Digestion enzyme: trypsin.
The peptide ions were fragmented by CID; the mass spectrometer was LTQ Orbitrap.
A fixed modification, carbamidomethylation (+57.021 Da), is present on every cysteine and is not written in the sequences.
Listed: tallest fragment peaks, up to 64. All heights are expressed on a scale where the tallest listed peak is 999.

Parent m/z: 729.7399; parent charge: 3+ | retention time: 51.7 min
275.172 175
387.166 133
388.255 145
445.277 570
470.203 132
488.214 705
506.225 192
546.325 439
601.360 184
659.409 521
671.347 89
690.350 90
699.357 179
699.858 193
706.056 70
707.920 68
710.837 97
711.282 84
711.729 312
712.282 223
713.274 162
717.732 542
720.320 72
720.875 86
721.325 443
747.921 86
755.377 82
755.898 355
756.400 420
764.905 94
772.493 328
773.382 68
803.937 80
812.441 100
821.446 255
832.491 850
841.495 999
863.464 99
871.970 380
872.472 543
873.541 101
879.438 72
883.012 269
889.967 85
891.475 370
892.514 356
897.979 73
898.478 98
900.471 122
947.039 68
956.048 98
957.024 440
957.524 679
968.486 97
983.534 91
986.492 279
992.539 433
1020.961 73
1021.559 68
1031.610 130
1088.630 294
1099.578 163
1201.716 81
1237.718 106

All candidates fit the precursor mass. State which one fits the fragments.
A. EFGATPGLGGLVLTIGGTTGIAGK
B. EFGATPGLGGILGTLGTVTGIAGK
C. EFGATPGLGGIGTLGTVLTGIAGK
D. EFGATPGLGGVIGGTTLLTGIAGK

Option D: EFGATPGLGGVIGGTTLLTGIAGK. Matching the b and y ions to the spectrum gives 11 for A, 9 for B, 10 for C and 18 for D.

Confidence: 99%
Ion assignments:
ion	m/z
y19++	841.495
y19-H2O++	832.491
b5-H2O	488.214
y5	445.277
y7	659.409
y6	546.325
y8	772.493
y12	1088.630
b11	986.492
y20-H2O++	883.012
b5	506.225
y13++	601.360
y3	275.172
b12	1099.578
y4	388.255
b4-H2O	387.166
y11	1031.610
y9	873.541
y22++	956.048
b11-H2O	968.486
b8-H2O	755.377
y13	1201.716
y22-H2O++	947.039
b8	773.382
y16++	707.920